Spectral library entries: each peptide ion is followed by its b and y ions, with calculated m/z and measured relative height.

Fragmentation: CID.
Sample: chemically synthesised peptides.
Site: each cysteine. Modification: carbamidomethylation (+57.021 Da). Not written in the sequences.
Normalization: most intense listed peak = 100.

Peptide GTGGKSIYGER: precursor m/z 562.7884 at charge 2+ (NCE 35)
• (966.500, 9) y9
• (950.458, 11) b10
• (909.479, 6) y8
• (852.457, 7) y7
• (821.415, 1) b9
• (764.394, 5) b8
• (724.362, 100) y6
• (637.330, 25) y5
• (601.330, 10) b7
• (534.278, 24) y10 2+
• (524.246, 44) y4
• (488.246, 12) b6
• (483.754, 61) y9 2+
• (475.733, 5) b10 2+
• (455.243, 18) y8 2+
• (426.732, 9) y7 2+
• (401.214, 7) b5
• (362.685, 1) y6 2+
• (361.183, 15) y3
• (304.162, 2) y2
• (301.169, 1) b7 2+
• (273.119, 4) b4
• (175.119, 4) y1

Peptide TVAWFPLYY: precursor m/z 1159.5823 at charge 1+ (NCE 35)
• (1058.535, 3) y8
• (978.508, 100) b8
• (959.466, 7) y7
• (888.429, 13) y6
• (815.445, 11) b7
• (702.350, 23) y5
• (605.308, 8) b5
• (555.281, 72) y4
• (458.229, 2) y3
• (345.145, 6) y2

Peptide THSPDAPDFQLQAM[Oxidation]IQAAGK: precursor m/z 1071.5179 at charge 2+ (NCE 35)
• (1903.922, 17) y18
• (1867.864, 4) b17
• (1816.890, 71) y17
• (1796.827, 12) b16
• (1719.837, 4) y16
• (1668.769, 17) b15
• (1604.810, 62) y15
• (1555.685, 8) b14
• (1533.773, 88) y14
• (1408.649, 17) b13
• (1337.612, 25) b12
• (1321.693, 54) y12
• (1209.553, 25) b11
• (1174.625, 25) y11
• (1096.469, 21) b10
• (1046.566, 38) y10
• (1020.994, 17) y19 2+
• (998.465, 17) b19 2+
• (969.954, 17) b18 2+
• (968.411, 17) b9
• (952.465, 100) y18 2+
• (934.436, 12) b17 2+
• (933.482, 25) y9
• (908.949, 62) y17 2+
• (898.917, 8) b16 2+
• (834.888, 8) b15 2+
• (821.342, 38) b8
• (805.424, 29) y8
• (802.909, 8) y15 2+
• (778.346, 4) b14 2+
• (767.390, 29) y14 2+
• (734.387, 17) y7
• (609.263, 33) b6
• (587.351, 8) y6
• (538.226, 25) b5
• (474.267, 17) y5
• (346.208, 8) y4
• (326.146, 12) b3